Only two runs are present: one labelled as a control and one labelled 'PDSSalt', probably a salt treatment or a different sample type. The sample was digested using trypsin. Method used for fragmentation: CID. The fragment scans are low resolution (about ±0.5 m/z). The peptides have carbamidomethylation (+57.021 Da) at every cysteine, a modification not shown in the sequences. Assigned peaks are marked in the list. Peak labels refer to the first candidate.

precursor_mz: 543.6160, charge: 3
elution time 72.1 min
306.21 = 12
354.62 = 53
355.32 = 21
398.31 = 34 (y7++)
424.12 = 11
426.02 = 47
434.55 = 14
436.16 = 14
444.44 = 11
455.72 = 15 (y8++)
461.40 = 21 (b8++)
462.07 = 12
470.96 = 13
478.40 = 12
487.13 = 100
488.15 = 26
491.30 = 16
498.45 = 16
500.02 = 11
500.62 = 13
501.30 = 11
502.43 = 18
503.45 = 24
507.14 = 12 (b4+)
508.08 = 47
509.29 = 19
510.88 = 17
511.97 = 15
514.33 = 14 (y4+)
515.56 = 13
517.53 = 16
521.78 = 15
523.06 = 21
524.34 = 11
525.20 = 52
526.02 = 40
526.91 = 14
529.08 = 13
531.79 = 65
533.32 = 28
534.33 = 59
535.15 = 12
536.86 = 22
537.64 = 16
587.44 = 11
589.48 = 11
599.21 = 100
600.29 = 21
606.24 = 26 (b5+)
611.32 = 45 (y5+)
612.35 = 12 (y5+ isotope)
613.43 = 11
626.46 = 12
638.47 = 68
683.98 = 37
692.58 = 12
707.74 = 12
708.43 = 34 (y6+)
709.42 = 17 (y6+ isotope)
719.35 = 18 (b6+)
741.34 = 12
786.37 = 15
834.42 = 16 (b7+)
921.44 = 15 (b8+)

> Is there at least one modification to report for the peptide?
No modification to report.

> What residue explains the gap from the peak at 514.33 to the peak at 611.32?
The spacing comes out at 96.99. That corresponds to proline (P), residue mass 97.05.

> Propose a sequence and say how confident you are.
LMDFVIDSPPPELR
Chance of being right: 0.99
Could also be: none

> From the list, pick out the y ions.
y4, y5, y6, y7 and y8.

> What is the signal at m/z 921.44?
The peak at m/z 921.44 is b8+: the first 8 residues (LMDFVIDS), charge 1+.

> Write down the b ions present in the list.
b4, b5, b6, b7 and b8.

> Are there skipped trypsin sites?
None present.